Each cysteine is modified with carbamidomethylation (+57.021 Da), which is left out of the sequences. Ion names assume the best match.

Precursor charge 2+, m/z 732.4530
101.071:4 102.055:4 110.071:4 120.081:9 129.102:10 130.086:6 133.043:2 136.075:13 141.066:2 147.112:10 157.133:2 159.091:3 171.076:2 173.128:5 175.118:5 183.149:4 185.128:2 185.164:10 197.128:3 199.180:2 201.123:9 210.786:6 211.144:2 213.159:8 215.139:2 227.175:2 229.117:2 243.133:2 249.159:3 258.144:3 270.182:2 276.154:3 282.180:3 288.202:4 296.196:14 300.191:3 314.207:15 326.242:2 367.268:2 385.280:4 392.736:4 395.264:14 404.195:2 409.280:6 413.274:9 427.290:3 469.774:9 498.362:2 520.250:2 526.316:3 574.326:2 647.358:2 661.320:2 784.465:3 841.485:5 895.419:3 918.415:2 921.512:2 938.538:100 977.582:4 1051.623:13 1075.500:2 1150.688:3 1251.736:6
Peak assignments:
175.118,y1 +R
288.202,y2 +I
574.326,y5 +ATN
784.465,y7 +PI
392.736,y7 2+
841.485,y8 +G
938.538,y9 +P
469.774,y9 2+
1051.623,y10 +L
526.316,y10 2+
1150.688,y11 +V
1251.736,y12 +T
213.159,b2 +IV
314.207,b3 +T
413.274,b4 +V
921.512,y9-NH3
296.196,b3-H2O
395.264,b4-H2O
185.164,a2
385.280,a4
157.133,int. IA-CO
173.128,int. VT-CO
183.149,int. LP-CO
185.128,int. IA
201.123,int. VT
211.144,int. LP
282.180,int. PIA
300.191,int. VTV
Proposed peptide: IVTVLPGPIATNIR
Confidence in the match: high
Modified residues: none; Formula: C67H118N18O18; Precursor mass error: +2.9 ppm; Matched intensity: 66%; Measured neutral mass: 1462.891 Da

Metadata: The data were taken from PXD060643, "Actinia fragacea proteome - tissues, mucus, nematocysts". The sample was obtained from Actinia fragacea. Digest: trypsin. Tandem mass spectra were obtained on Q Exactive HF.